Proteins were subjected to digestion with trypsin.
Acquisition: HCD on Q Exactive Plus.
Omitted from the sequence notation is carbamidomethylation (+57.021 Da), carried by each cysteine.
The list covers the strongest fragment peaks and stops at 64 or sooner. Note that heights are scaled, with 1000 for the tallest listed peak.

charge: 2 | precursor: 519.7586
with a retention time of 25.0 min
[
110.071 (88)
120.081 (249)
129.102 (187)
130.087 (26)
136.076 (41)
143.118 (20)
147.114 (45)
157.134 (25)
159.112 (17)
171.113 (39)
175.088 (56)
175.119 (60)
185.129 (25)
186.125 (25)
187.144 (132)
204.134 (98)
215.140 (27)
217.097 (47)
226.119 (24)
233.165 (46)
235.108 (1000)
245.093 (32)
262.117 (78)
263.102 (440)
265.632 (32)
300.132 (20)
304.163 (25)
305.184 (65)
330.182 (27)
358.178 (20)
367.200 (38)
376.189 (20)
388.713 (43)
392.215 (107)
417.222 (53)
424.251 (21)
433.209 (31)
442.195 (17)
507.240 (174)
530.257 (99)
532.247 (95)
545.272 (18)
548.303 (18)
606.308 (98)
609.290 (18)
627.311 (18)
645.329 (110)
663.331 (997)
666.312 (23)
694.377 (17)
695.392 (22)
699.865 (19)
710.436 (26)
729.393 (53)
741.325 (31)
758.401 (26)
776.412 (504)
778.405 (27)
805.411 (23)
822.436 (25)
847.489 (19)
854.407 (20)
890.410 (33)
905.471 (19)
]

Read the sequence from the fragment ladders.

Converting the precursor at m/z 519.7586 (2+) to neutral mass gives 1037.503 Da.

The y ions, taken from the C-terminus, build up from water plus a proton (19.018):
y1 147.114: +128.096 = K
y2 204.134: +57.020 = G
y3 305.184: +101.050 = T
y4 392.215: +87.031 = S
y5 507.240: +115.025 = D
y6 606.308: +99.068 = V
y7 663.331: +57.023 = G
y8 776.412: +113.081 = L/I
Mass difference, last y ion to MH+: 262.10 = possibly D + F, or M + M (order not shown)

From the N-terminus, the b series, with one proton (1.007) as its origin:
b2 263.102: +262.095 = possibly D + F, or M + M (order not shown)
b3 376.189: +113.087 = L/I
b4 433.209: +57.020 = G

These steps get as far as [gap 262.095]LGVDSTGK, leaving the gaps open. Each L may be isoleucine.

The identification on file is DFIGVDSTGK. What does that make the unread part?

Gap 262.095 -> DF (262.095)
Peptide mass: 1037.503 Da (calculated).

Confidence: very high
Assigned peaks:
| m/z | ion |
|---|---|
| 235.108 | a2 |
| 663.331 | y7 |
| 776.412 | y8 |
| 263.102 | b2 |
| 120.081 | immonium F |
| 129.102 | y1-H2O |
| 507.240 | y5 |
| 645.329 | y7-H2O |
| 392.215 | y4 |
| 204.134 | y2 |
| 606.308 | y6 |
| 305.184 | y3 |
| 147.114 | y1 |
| 388.713 | y8^2+ |
| 171.113 | int. IG |
| 245.093 | b2-H2O |
| 433.209 | b4 |
| 130.087 | y1-NH3 |
| 758.401 | y8-H2O |
| 186.125 | y2-H2O |
| 358.178 | b3-H2O |
| 143.118 | int. IG-CO |
| 376.189 | b3 |
| 905.471 | y9-H2O |